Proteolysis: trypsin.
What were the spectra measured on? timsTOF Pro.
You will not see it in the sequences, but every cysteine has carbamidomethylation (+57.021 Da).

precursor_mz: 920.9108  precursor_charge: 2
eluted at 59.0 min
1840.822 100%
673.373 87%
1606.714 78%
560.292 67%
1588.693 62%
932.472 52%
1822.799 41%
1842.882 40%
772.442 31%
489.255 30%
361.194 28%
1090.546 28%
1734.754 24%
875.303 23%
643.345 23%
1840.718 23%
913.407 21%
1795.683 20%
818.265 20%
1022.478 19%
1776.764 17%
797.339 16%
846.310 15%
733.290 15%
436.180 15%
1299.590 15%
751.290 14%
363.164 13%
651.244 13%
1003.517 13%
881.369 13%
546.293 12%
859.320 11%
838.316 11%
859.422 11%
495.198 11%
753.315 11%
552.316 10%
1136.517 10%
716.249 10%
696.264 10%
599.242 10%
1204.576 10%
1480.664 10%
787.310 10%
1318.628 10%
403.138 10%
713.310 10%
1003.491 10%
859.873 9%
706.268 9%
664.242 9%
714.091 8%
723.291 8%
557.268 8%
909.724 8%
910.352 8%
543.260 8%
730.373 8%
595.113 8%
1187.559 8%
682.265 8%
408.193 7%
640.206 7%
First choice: SFQCNNSACVLAQWR
Probability correct: 99%
Next best: none in contention
Mods: only the fixed ones; Molecular formula: C77H117N25O24S2; Theoretical neutral mass: 1839.8145 Da; Error: -4.0 ppm; Bonds covered: 12 of 14; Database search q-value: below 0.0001; Protein: Low-density lipoprotein receptor-like (ldlrb, A0A8D0DDB6); Location: 158-172; Measured neutral mass: 1839.807 Da
Peak identities: 361.194 [y2] | 489.255 [y3] | 560.292 [y4] | 673.373 [y5] | 772.442 [y6] | 932.472 [y7] | 1003.517 [y8] | 1090.546 [y9] | 1204.576 [y10] | 1318.628 [y11] | 1606.714 [y13] | 363.164 [b3] | 751.290 [b6] | 838.316 [b7] | 543.260 [y4-NH3] | 1187.559 [y10-NH3] | 1588.693 [y13-H2O] | 1840.822 [prec] | 403.138 [int. QCN]